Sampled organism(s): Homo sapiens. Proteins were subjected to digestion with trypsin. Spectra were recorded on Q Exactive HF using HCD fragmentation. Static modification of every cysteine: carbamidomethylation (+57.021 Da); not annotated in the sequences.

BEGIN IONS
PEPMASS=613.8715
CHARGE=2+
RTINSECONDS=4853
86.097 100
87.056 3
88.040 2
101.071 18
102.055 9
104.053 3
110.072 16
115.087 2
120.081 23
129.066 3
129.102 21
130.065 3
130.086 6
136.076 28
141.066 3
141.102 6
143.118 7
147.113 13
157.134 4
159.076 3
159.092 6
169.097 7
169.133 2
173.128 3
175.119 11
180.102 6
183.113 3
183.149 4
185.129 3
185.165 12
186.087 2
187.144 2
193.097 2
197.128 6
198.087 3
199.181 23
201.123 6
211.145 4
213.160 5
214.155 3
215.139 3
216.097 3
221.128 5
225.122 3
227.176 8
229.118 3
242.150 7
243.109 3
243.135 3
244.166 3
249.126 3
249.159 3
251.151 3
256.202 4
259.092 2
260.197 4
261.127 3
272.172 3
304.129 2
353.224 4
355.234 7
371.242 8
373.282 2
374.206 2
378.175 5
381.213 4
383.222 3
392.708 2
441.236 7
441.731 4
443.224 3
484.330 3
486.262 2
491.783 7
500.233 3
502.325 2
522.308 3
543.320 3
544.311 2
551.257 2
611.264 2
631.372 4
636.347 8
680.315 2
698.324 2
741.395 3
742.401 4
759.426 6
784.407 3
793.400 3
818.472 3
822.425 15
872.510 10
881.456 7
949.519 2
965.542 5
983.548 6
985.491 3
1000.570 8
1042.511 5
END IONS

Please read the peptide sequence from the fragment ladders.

The precursor is at m/z 613.8715, its charge is 2+, and its neutral mass is 1225.728 Da.

y series from the C-terminal end, starting value H2O + H+ (19.018):
y1 147.113: +128.095 = K
y2 260.197: +113.084 = L/I
y3 373.282: +113.085 = L/I
y4 502.325: +129.043 = E
y5 631.372: +129.047 = E
y6 759.426: +128.054 = Q
y7 872.510: +113.084 = L/I
y8 1000.570: +128.060 = Q
Going from the last y ion to the whole peptide (MH+): 226.17 = perhaps L/I + L/I

Take a proton (1.007) as the start and read the b series from the N-terminus:
b2 227.176: +226.169 = perhaps L/I + L/I
b3 355.234: +128.058 = Q

Result: [226.169]QLQEELLK, incomplete where a mass is shown. I and L are not distinguished.

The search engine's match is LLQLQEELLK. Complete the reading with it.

LL weighs 226.168, for the gap of 226.169.
The whole peptide comes to 1225.728 Da, against 1225.728 measured.

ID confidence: secure, 99%
Identified fragments: {"immonium L/I": 86.097, "immonium Q": 101.071, "immonium E": 102.055, "y1-18": 129.102, "y1-17": 130.086, "y1": 147.113, "a2": 199.181, "b2": 227.176, "y2": 260.197, "b3": 355.234, "y3": 373.282, "y8-18(2+)": 491.783, "internal-LQEE": 500.233, "y4": 502.325, "y5": 631.372, "y6-17": 742.401, "y6": 759.426, "y7": 872.510, "y8-17": 983.548, "y8": 1000.570}